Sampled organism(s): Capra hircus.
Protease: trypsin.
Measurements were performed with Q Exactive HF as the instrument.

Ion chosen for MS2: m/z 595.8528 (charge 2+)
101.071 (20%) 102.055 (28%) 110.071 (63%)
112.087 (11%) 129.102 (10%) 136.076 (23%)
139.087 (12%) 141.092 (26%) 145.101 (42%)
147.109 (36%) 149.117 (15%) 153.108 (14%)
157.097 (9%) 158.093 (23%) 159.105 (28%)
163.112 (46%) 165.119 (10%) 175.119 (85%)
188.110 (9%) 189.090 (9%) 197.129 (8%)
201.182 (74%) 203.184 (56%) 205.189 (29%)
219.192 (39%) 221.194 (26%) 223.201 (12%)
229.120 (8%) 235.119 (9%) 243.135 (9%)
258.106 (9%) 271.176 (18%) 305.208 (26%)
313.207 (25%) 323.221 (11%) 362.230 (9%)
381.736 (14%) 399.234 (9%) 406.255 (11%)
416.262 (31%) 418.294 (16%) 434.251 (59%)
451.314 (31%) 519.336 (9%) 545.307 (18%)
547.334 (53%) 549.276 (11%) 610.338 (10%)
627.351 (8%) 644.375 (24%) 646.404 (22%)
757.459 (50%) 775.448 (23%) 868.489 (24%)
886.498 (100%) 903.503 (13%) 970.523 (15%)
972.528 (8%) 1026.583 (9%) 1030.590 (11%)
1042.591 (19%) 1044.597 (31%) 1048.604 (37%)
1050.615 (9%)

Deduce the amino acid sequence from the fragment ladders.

The precursor's neutral mass is 1189.691 Da, given m/z 595.8528 and charge 2+.

Series: y; read from: C-terminus; start: water plus a proton (19.018):
y1 175.119: +156.101 = R
y3 416.262: +241.143 = a gap that fits L/I + Q (order open)
y4 545.307: +129.045 = E
y5 644.375: +99.068 = V
y6 757.459: +113.084 = L/I
Remainder from the last y ion to MH+: 433.24 = E with the terminal +304.21

We read the b series from the N-terminus, starting from a proton (1.007):
b1 434.251: +433.244 = E with the terminal +304.21
b2 547.334: +113.083 = L/I
b3 646.404: +99.070 = V
b4 775.448: +129.044 = E
b5 903.503: +128.055 = Q
How far from the last b ion to MH+ minus water? 269.18 = a gap that fits L/I + R (order open)

Joining the ladders at b 903.503 and y 175.119: 113.08 = L/I

Peptide matched to the spectrum: [iTRAQ8plex]-ELVEQLR, computed mass 1189.697 Da. Caveat: nothing in these steps tells L from I.

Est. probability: 98%
Annotation:
  175.119 y1+
  416.262 y3+
  545.307 y4+
  644.375 y5+
  757.459 y6+
  434.251 b1+
  547.334 b2+
  646.404 b3+
  775.448 b4+
  903.503 b5+
  158.093 y1-NH3+
  271.176 y2-NH3+
  399.234 y3-NH3+
  627.351 y5-NH3+
  886.498 b5-NH3+
  406.255 a1+
  519.336 a2+
  101.071 imm. Q
  102.055 imm. E
  112.087 imm. R-NH3